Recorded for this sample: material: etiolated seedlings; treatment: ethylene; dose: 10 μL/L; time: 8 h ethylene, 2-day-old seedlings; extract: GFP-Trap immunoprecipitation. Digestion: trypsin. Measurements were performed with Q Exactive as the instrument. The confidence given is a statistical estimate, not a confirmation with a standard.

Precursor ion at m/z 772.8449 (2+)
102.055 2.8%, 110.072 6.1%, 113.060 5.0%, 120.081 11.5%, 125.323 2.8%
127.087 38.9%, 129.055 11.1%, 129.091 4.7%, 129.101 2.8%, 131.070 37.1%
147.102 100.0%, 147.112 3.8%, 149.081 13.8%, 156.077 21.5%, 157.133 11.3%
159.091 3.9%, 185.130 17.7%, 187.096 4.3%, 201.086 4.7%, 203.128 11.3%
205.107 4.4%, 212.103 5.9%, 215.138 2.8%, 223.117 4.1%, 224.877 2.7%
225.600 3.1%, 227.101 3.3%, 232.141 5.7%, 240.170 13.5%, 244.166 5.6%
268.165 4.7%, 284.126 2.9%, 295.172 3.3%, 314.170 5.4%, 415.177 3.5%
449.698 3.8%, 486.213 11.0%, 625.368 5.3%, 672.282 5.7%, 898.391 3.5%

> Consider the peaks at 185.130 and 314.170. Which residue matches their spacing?
Measured gap 129.040 versus residue mass 129.043: a match to glutamate (E).

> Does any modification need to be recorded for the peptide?
Nope.

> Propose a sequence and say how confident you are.
LAEEFGPEWAMQH - 0.99

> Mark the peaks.
156.077 [y1], 185.130 [b2], 120.081 [Imm-F], 157.133 [a2], 486.213 [y4], 110.072 [Imm-H], 314.170 [b3], 159.091 [Imm-W], 449.698 [y7++], 898.391 [y7], 415.177 [y3], 284.126 [GPE internal], 102.055 [Imm-E]

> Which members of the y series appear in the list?
y1, y3, y4 and y7.

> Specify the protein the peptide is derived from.
Os09g0249700 protein (Os09g0249700, A3BWG1), residues 463 to 475.

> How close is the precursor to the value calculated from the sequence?
The theoretical m/z is 772.8456, which gives an error of -0.9 ppm.